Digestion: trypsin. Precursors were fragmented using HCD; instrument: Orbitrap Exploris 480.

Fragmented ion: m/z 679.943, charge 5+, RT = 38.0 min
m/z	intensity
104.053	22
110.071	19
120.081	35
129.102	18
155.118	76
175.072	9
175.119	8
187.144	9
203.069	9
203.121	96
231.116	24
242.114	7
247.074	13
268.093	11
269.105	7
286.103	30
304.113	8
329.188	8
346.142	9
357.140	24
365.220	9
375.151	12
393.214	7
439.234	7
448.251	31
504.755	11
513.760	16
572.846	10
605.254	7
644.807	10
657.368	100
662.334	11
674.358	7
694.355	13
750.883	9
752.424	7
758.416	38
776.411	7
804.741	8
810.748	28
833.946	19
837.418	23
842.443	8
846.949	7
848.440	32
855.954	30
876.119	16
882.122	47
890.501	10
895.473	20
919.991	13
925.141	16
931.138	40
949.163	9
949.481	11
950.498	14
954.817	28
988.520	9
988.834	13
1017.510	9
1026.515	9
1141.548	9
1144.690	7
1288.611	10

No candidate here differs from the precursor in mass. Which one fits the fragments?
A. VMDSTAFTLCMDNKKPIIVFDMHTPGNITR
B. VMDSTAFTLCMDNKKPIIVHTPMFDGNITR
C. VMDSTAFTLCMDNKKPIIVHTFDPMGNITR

A

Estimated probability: 0.90
Matched peaks: 657.368 [y6], 203.121 [a2], 882.122 [y23+++], 931.138 [y24+++], 758.416 [y7], 120.081 [F immonium], 848.440 [y22+++], 286.103 [internal-DST-H2O], 855.954 [y15++], 810.748 [y21+++], 954.817 [y25+++], 231.116 [b2], 104.053 [M immonium], 895.473 [y8], 110.071 [H immonium], 513.760 [y9++], 919.991 [y16++], 247.074 [internal-MD], 694.355 [y12++], 375.151 [internal-DSTA], 504.755 [y9-H2O++], 1288.611 [y11], 644.807 [y11++], 1141.548 [y10], 1017.510 [y27+++], 750.883 [y13++], 988.520 [y26+++], 1026.515 [y9], 346.142 [b3], 329.188 [y6++], 175.119 [y1], 304.113 [internal-DST], 776.411 [y20+++], 605.254 [b6], 439.234 [y8-H2O++], 846.949 [y15-H2O++], 269.105 [internal-MH]